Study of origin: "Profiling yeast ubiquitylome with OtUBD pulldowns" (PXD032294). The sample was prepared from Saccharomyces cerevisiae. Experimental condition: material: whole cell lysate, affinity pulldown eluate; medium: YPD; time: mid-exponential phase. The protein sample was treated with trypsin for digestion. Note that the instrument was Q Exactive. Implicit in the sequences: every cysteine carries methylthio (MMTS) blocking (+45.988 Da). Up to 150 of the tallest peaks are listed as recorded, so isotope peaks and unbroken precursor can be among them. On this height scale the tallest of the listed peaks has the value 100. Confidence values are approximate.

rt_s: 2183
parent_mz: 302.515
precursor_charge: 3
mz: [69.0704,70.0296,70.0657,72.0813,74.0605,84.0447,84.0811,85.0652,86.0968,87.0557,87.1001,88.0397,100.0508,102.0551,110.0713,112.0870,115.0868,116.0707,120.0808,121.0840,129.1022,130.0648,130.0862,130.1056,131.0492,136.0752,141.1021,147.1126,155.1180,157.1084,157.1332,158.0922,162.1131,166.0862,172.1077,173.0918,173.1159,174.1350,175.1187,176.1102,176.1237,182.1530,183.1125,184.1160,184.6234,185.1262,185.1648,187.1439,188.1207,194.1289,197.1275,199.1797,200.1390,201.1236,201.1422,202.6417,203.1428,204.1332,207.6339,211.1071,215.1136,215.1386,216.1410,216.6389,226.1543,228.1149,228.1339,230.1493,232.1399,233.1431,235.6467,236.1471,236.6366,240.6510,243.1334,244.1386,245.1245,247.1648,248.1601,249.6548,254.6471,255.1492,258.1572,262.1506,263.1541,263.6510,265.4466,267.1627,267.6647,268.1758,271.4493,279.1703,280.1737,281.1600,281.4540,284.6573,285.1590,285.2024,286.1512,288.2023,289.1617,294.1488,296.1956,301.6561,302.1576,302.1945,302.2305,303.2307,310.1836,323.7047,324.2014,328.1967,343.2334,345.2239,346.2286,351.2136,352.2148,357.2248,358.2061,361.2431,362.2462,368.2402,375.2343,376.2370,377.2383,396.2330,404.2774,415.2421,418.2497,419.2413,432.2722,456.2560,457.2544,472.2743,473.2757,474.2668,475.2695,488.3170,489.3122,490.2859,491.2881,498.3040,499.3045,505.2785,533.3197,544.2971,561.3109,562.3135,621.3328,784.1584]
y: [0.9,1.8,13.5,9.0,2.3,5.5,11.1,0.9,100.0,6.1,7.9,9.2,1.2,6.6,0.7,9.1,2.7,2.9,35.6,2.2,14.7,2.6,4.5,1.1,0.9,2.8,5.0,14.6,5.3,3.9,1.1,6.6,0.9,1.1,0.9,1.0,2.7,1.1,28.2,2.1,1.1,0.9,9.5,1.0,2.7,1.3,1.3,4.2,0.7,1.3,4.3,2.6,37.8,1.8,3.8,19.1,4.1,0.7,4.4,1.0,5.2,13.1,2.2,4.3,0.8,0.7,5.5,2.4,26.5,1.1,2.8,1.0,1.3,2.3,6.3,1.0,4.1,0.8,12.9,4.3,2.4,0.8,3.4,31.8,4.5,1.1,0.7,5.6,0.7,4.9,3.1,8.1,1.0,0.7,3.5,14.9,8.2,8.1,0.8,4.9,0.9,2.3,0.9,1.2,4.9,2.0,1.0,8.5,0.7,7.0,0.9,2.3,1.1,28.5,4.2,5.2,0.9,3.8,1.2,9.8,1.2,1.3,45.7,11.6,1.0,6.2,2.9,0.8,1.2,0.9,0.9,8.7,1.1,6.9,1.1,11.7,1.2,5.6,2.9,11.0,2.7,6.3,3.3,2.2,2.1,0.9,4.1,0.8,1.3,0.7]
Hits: {"RKFELGR": "near certain"}
Elemental formula: C40H68N14O10
Calculated monoisotopic mass: 904.5243 Da
Bonds covered: 5 of 6
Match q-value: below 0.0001
Assigned peaks:
| m/z | ion |
|---|---|
| 84.0447 | immonium E-18 |
| 84.0811 | immonium K-17 |
| 86.0968 | immonium L/I |
| 87.1001 | immonium L/I iso1 |
| 102.0551 | immonium E |
| 112.0870 | immonium R-17 |
| 120.0808 | immonium F |
| 121.0840 | immonium F iso1 |
| 157.1084 | y1-18 |
| 158.0922 | y1-17 |
| 173.1159 | y3^2 |
| 175.1187 | y1 |
| 176.1237 | y1 iso1 |
| 207.6339 | b3-18^2 |
| 215.1136 | y2-17 |
| 216.6389 | b3^2 |
| 232.1399 | y2 |
| 233.1431 | y2 iso1 |
| 268.1758 | b2-17 |
| 281.1600 | b4^2 |
| 285.2024 | b2 |
| 328.1967 | y3-17 |
| 345.2239 | y3 |
| 346.2286 | y3 iso1 |
| 404.2774 | a3 |
| 415.2421 | b3-17 |
| 432.2722 | b3 |
| 456.2560 | y4-18 |
| 474.2668 | y4 |
| 475.2695 | y4 iso1 |
| 533.3197 | a4 |
| 561.3109 | b4 |
| 562.3135 | b4 iso1 |
| 621.3328 | y5 |